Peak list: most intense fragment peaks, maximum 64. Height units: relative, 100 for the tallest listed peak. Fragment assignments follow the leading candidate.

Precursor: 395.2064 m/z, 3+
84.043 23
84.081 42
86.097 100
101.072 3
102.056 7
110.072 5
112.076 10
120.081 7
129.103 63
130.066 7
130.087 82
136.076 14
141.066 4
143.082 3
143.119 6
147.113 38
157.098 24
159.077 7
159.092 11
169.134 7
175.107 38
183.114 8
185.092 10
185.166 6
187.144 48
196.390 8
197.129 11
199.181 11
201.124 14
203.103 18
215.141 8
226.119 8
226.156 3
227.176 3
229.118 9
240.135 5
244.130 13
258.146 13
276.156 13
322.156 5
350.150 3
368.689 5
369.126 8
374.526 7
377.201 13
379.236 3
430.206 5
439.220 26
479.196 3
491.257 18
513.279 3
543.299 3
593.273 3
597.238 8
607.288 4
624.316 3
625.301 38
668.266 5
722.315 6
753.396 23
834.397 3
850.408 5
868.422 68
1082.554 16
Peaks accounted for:
147.113 y1 +K
276.156 y2 +E
439.220 y3 +Y
625.301 y4 +W
753.396 y5 +K
377.201 y5^2+
868.422 y6 +D
491.257 y7^2+ +L
1082.554 y8 +T
203.103 b2 +TT
129.103 y1-H2O
130.087 y1-NH3
258.146 y2-H2O
130.066 y2-NH3^2+
607.288 y4-H2O
368.689 y5-NH3^2+
850.408 y6-H2O
185.092 b2-H2O
175.107 a2
187.144 TL-CO internal
197.129 TL-H2O internal
201.124 LD-CO internal
215.141 TL internal
229.118 LD internal
244.130 DK internal
322.156 WY-CO internal
350.150 WY internal
479.196 WYE internal
593.273 DKWY internal
84.043 immonium E-H2O
84.081 immonium K-NH3
86.097 immonium L/I
102.056 immonium E
136.076 immonium Y
159.092 immonium W
Rank 1: TTLDKWYEK
Est. probability: 99%
Runners-up: none close
PTMs: none; Calculated mass: 1182.5921 Da; Error: +4.5 ppm; Explained intensity: 82%; Cleavages seen: 8 of 8; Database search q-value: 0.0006; Organism: Sordaria macrospora; Observed mass: 1182.597 Da; Peptide ends: one end was not made by the enzyme; Order not shown by the fragments: none

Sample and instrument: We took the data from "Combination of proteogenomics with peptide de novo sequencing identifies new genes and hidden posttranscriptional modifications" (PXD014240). The analysed material came from Sordaria macrospora. Experimental condition: strain: R19027 (wild type); genotype: wild type; genome: PRJNA391581; material: mycelium; time: 7 days; medium: BMM liquid medium; method: trypsin digestion, pH 8. The protease used was trypsin.